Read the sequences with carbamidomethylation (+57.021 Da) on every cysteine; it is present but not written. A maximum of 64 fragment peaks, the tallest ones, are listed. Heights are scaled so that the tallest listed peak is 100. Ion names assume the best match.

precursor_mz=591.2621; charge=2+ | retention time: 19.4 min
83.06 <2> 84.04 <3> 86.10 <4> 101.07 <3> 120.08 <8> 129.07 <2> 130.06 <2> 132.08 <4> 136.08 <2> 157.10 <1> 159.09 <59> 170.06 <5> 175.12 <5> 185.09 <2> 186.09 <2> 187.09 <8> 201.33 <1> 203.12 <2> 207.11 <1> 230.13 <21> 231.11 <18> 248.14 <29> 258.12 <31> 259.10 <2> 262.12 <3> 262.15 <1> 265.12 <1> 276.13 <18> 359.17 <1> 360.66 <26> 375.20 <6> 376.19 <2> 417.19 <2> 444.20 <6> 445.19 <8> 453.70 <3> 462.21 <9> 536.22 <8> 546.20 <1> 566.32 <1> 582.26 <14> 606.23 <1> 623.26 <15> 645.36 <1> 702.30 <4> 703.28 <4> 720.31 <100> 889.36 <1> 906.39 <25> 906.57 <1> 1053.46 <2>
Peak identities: 720.31 is y6; 159.09 is immonium W; 258.12 is b2-H2O; 248.14 is a2; 360.66 is y6++; 906.39 is y7; 276.13 is b2; 623.26 is y5; 582.26 is precursor-H2O++; 462.21 is b3; 445.19 is b3-NH3; 536.22 is y4; 120.08 is immonium F; 444.20 is b3-H2O; 175.12 is y1; 703.28 is y6-NH3; 702.30 is y6-H2O; 84.04 is immonium Q-NH3; 453.70 is y7++; 101.07 is a1; 185.09 is internal PS; 259.10 is b2-NH3; 1053.46 is y8; 376.19 is y3; 889.36 is y7-NH3; 262.15 is y2; 606.23 is y5-NH3; 359.17 is y3-NH3; 157.10 is internal PS-CO; 546.20 is internal PSCNS
Best hit: QFWPSCNSR (very strong, 99%)
PTMs: only the fixed ones; Elemental formula: C51H72N16O15S; Calculated monoisotopic mass: 1180.5084 Da; Intensity explained: 81%; Cleavages seen: 8 of 8; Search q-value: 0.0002; Order not shown by the fragments: none

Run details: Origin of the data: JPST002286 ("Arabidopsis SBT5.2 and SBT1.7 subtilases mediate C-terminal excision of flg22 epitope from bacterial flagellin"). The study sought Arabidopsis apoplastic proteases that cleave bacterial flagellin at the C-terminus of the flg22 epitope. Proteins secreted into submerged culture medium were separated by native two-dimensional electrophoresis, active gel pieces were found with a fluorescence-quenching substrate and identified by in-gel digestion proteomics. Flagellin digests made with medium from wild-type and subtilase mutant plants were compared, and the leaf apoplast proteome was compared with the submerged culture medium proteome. Recorded for this sample: organism: Arabidopsis thaliana; strain: Columbia; material: native 2D gel piece of submerged culture medium; genotype: wild type; medium: B5 liquid medium with 1% sucrose; extract: in-gel Lys-C/trypsin digest. Proteolysis was carried out with trypsin. Run on Q Exactive, fragmented with HCD.